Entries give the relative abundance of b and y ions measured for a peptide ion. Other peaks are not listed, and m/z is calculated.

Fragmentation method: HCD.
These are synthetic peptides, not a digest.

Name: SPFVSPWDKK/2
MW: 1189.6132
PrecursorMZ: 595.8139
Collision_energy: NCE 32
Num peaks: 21
147.113 13 y1
185.092 46 b2
275.208 36 y2
332.160 72 b3
337.187 2 y5++
380.703 3 y6++
390.235 11 y3
431.229 22 b4
503.771 11 y8++
518.261 11 b5
552.298 48 y9++
576.314 8 y4
615.314 3 b6
673.367 52 y5
760.399 100 y6
801.393 1 b7
859.467 53 y7
916.420 5 b8
1006.536 51 y8
1044.515 2 b9
1103.588 2 y9

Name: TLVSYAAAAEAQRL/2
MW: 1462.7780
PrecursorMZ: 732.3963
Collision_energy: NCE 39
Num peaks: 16
132.102 8 y1
215.139 100 b2
288.203 7 y2
314.207 8 b3
401.239 4 b4
416.262 6 y3
487.299 26 y4
616.341 15 y5
635.340 3 b6
687.378 26 y6
758.416 35 y7
829.453 43 y8
900.490 47 y9
1063.553 23 y10
1150.585 51 y11
1249.654 20 y12

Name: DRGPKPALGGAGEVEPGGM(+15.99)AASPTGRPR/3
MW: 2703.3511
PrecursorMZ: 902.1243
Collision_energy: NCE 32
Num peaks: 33
175.119 5 y1
243.151 5 y4++
272.135 14 b2
272.172 17 y2
329.157 4 b3
342.201 11 y6++
385.717 7 y7++
421.236 6 y8++
456.754 10 y9++
485.294 2 y4
554.305 8 b5
603.815 100 b13++
635.820 55 y13++
653.349 12 b14++
683.395 10 y6
700.341 4 y14++
717.870 27 b15++
722.394 2 b7
749.875 10 y15++
766.397 2 b16++
770.427 6 y7
823.418 3 b18++
835.478 3 b8
841.464 5 y8
912.501 3 y9
1076.034 4 y23++
1188.608 4 y25++
1206.623 21 b13
1217.101 7 b26++
1217.119 7 y26++
1270.632 4 y13
1305.691 3 b14
1434.734 35 b15

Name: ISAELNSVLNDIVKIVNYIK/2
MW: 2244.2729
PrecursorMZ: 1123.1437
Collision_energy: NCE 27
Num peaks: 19
147.113 20 y1
401.203 64 b4
537.303 57 y4
628.330 32 b6
636.372 66 y5
749.456 43 y6
805.462 37 b15++
814.430 26 b8
877.551 32 y7
923.046 38 y16++
976.619 31 y8
993.549 31 b18++
1023.086 32 y18++
1318.773 76 y11
1431.857 100 y12
1530.925 38 y13
1609.916 22 b15
1617.957 44 y14
1732.000 35 y15

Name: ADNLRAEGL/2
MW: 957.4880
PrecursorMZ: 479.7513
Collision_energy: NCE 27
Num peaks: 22
132.102 39 y1
187.071 51 b2
189.123 81 y2
285.653 1 b5++
301.114 25 b3
318.166 3 y3
321.172 2 b6++
329.698 1 y6++
385.693 4 b7++
386.719 10 y7++
389.203 5 y4
414.198 10 b4
414.204 10 b8++
444.233 4 y8++
545.304 63 y5
570.299 20 b5
641.337 23 b6
658.388 38 y6
770.379 85 b7
772.431 100 y7
827.401 49 b8
887.458 30 y8

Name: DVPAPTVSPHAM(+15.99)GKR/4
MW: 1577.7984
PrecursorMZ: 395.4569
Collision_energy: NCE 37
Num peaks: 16
175.119 65 y1
215.103 28 b2
271.478 3 y7+++
358.187 100 y6++
360.235 24 y3
367.194 27 y10+++
399.545 16 y11+++
406.713 87 y7++
450.229 38 y8++
499.764 18 y9++
507.271 17 y4
550.287 25 y10++
578.308 60 y5
715.367 22 y6
812.420 39 y7
899.452 32 y8

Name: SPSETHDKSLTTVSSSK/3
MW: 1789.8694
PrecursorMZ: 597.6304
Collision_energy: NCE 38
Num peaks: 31
147.113 34 y1
185.092 78 b2
234.145 51 y2
272.124 10 b3
321.177 45 y3
401.167 6 b4
408.209 100 y4
441.701 15 b8++
485.217 7 b9++
502.214 2 b5
507.277 42 y5
541.759 6 b10++
576.809 2 y11++
592.283 2 b11++
608.325 59 y6
639.273 2 b6
645.338 29 y12++
695.862 26 y13++
709.373 83 y7
754.300 7 b7
760.384 12 y14++
803.900 65 y15++
822.457 27 y8
852.426 12 y16++
882.395 9 b8
909.489 51 y9
969.427 5 b9
1037.584 17 y10
1082.511 5 b10
1152.611 25 y11
1289.670 2 y12

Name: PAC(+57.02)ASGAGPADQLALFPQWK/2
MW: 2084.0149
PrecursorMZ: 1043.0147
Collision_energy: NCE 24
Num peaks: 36
147.113 2 y1
169.097 2 b2
329.128 17 b3
333.192 11 y2
400.165 14 b4
461.251 2 y3
487.197 12 b5
544.218 6 b6
558.303 100 y4
615.255 24 b7
672.277 13 b8
705.372 32 y5
707.380 1 y12++
769.330 1 b9
799.920 1 y15++
818.456 12 y6
840.367 4 b10
878.954 1 y17++
889.493 11 y7
955.394 8 b11
958.970 4 y18++
1002.577 4 y8
1083.452 2 b12
1130.636 6 y9
1196.536 6 b13
1245.663 5 y10
1267.574 6 b14
1380.658 11 b15
1413.753 17 y12
1470.774 22 y13
1527.726 18 b16
1541.811 5 y14
1598.833 8 y15
1685.865 6 y16
1752.837 1 b18
1756.902 2 y17

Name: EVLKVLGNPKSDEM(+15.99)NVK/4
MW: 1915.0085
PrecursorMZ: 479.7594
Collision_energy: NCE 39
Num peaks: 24
147.113 100 y1
229.118 16 b2
246.181 45 y2
254.133 2 y4++
342.202 4 b3
355.174 7 y9+++
360.224 42 y3
360.225 42 b10+++
483.732 25 y8++
507.260 24 y4
525.612 2 y14+++
532.258 88 y9++
569.366 4 b5
589.280 6 y10++
617.790 16 y11++
636.302 16 y5
674.332 14 y12++
723.867 11 y13++
751.329 10 y6
787.914 2 y14++
838.361 62 y7
966.456 11 y8
1063.509 14 y9
1234.573 2 y11

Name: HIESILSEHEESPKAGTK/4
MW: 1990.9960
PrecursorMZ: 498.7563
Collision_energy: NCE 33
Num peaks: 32
147.113 46 y1
248.160 6 y2
251.150 43 b2
301.187 17 y6++
305.182 10 y3
344.703 9 y7++
361.852 23 y10+++
376.219 30 y4
380.193 14 b3
433.877 6 y12+++
467.225 54 b4
471.572 18 y13+++
523.767 7 b9++
542.275 69 y10++
563.281 22 b15+++
580.309 45 b5
581.292 14 y16+++
582.288 8 b16+++
588.288 13 b10++
601.367 8 y6
606.796 10 y11++
650.312 100 y12++
652.810 10 b11++
688.399 12 y7
693.393 10 b6
696.326 17 b12++
706.854 46 y13++
763.396 10 y14++
806.912 9 y15++
817.441 17 y8
909.468 8 b8
946.484 11 y9